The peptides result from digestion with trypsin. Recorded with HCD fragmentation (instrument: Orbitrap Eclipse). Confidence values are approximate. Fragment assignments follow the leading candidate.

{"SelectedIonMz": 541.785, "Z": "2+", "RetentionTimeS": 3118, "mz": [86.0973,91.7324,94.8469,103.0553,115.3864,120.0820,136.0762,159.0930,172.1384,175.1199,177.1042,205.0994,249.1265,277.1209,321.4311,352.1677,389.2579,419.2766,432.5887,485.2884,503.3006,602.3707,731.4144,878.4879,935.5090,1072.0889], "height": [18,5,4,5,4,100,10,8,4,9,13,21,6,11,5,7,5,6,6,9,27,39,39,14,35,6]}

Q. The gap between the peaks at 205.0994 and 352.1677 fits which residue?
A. They sit 147.0683 apart, and that matches phenylalanine (F) (residue mass 147.0684).

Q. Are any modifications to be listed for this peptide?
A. No, none to report.

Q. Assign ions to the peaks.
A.
m/z 86.0973: immonium L/I
m/z 120.0820: immonium F
m/z 175.1199: y1
m/z 177.1042: a2
m/z 205.0994: b2
m/z 249.1265: int(FE-28)
m/z 277.1209: int(FE)
m/z 352.1677: b3
m/z 389.2579: y3
m/z 485.2884: y4-18
m/z 503.3006: y4
m/z 602.3707: y5
m/z 731.4144: y6
m/z 878.4879: y7
m/z 935.5090: y8

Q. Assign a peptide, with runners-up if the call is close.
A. FGFEVNTLR - secure, 99%

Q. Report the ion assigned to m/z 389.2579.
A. m/z 389.2579 is labelled y3, which refers to the last 3 residues (TLR), charge 1+.

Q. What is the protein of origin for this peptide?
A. Glutamate--cysteine ligase, chloroplastic (GSH1, P46309), residues 117 to 125; number of other genes with the same peptide: 3.